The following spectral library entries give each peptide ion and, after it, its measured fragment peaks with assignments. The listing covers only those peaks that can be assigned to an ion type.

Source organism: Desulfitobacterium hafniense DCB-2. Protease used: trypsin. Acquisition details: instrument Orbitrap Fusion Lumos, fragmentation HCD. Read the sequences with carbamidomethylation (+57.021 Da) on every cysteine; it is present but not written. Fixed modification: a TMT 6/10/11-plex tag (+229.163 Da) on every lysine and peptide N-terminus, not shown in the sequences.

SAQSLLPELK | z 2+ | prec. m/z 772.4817
230.171 100 intact tag
317.204 8 b1
360.247 9 a2
376.278 33 y1
489.363 21 y2
516.302 18 b3
585.321 10 b4-H2O
603.334 36 b4
688.424 12 a5
715.459 68 y4
716.420 30 b5
828.548 10 y5
829.504 22 b6
Probability: 99%

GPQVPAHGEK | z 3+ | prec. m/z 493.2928
110.072 62 imm H
141.103 4 PA-CO internal
167.094 1 HG-CO internal
169.098 3 PA internal
181.110 2 AH-CO internal
195.089 6 HG internal
209.105 4 AH internal
226.120 5 PQ internal
230.172 25 intact tag
259.198 1 a1
287.194 14 b1
306.121 1 HGE-H2O internal
306.158 2 PAH internal
324.132 2 HGE internal
325.189 2 PQV internal
341.200 3 y4-H2O++
350.205 41 y4++
376.278 22 y1
384.247 3 b2
385.724 3 y5++
425.247 2 y6-H2O++
434.251 8 y6++
458.767 2 b7++
483.785 1 y7++
484.312 22 a3
487.278 2 b8++
487.311 2 y2-H2O
505.322 17 y2
512.307 85 b3
544.333 3 y3-H2O
562.344 100 y3
583.381 41 a4
594.350 1 b4-NH3
611.376 71 b4
699.403 25 y4
708.429 6 b5
751.471 18 a6
770.441 12 y5
779.466 34 b6
849.482 1 y6-H2O
867.494 22 y6
966.564 1 y7
Probability: 99%

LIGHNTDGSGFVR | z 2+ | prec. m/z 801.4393
110.072 14 imm H
120.081 9 imm F
158.093 6 y1-NH3
167.094 5 GH-CO internal
175.120 31 y1
195.089 9 GH internal
216.099 2 NT internal
230.171 100 intact tag
252.111 5 HN internal
257.162 8 y2-NH3
274.189 4 y2
308.174 5 IGH internal
309.132 3 GHN internal
315.261 35 a1
343.256 55 b1
349.152 5 GSGF internal
421.258 2 y3
422.217 2 IGHN internal
428.347 6 a2
433.261 6 b6++
456.341 21 b2
461.255 2 y4-NH3
468.187 3 HNTD internal
478.280 5 y4
490.775 7 b7++
513.363 20 b3
519.285 3 b8++
553.797 6 b9-H2O++
565.312 3 y5
582.308 7 b10-H2O++
591.312 8 b10++
604.324 4 y6-H2O
605.308 5 y6-NH3
622.334 98 y6
622.427 10 a4
650.423 12 b4
720.335 4 y7-NH3
737.360 6 y7
764.465 7 b5
792.431 3 precursor-H2O++
792.926 3 precursor-NH3++
838.408 8 y8
935.426 7 y9-NH3
952.451 18 y9
980.539 12 b7
1089.510 8 y10
1129.506 3 y11-NH3
1146.532 35 y11
1181.613 4 b10
1241.608 3 y12-H2O
1259.616 24 y12
1300.687 4 a11
1328.679 3 b11
Probability: 99%

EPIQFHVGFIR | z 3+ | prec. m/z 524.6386
101.071 14 imm Q
110.072 100 imm H
120.081 46 imm F
158.093 7 y1-NH3
175.120 29 y1
177.103 3 GF-CO internal
183.150 9 PI-CO internal
205.098 2 GF internal
209.141 17 HV-CO internal
211.145 4 PI internal
230.171 18 intact tag
237.136 11 HV internal
257.141 9 FH-CO internal
271.181 12 y2-NH3
285.136 11 FH internal
288.205 4 y2
304.167 7 VGF internal
331.219 9 a1
339.205 6 PIQ internal
359.215 62 b1
364.715 10 y6++
384.205 4 FHV internal
435.273 5 y3
441.226 5 FHVG internal
456.268 39 b2
475.268 8 y4-NH3
491.274 7 b6++
492.295 69 y4
541.358 20 a3
569.320 4 b8++
569.353 70 b3
591.364 79 y5
669.416 13 a4
697.411 64 b4
711.393 6 y6-NH3
728.423 41 y6
816.484 13 a5
844.481 41 b5
875.492 25 y7
1003.552 6 y8
Probability: 99%

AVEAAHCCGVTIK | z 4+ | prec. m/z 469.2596
102.056 8 imm E
110.072 100 imm H
230.172 78 intact tag
301.208 5 b1
376.278 87 y1
378.093 5 CCG internal
400.279 11 b2
489.363 14 y2
529.321 6 b3
572.401 53 y3-H2O
590.410 5 y3
600.359 6 b4
671.398 16 b5
Probability: 99%